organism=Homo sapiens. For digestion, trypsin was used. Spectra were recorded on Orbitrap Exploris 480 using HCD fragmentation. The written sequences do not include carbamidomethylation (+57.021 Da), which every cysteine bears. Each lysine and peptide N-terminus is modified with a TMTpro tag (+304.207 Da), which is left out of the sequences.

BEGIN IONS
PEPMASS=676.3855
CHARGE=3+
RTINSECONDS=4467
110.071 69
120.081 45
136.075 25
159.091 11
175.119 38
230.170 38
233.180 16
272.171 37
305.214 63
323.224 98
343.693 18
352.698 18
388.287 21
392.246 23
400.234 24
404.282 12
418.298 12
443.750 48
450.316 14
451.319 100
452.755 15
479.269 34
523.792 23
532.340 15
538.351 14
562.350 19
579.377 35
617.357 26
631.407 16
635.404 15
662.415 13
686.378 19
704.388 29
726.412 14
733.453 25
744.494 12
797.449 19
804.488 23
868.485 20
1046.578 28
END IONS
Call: SPQSLSAAIAAM(ox)QK
Chance of being right: 99%
Formula: C75[13C]14H153N19[15N]4O27S; Theoretical neutral mass: 2026.1378 Da; Share of listed intensity explained: 40%; Cleavages seen: 9 of 13; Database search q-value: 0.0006; Source protein: Matrix metalloproteinase-14 (MMP14, P50281); Position in protein: 57-70; Neutral mass: 2026.135 Da
Identified fragments:
- cleaved tag, 305.21
- b1+, 392.25
- y1+, 451.32
- y2-NH3+, 562.35
- y2+, 579.38
- b3+, 617.36
- y3-CH4SO+, 662.42
- b4-H2O+, 686.38
- b4+, 704.39
- y3+, 726.41
- y4-CH4SO+, 733.45
- y4+, 797.45
- y5-CH4SO+, 804.49
- y5+, 868.49
- b8+, 1046.58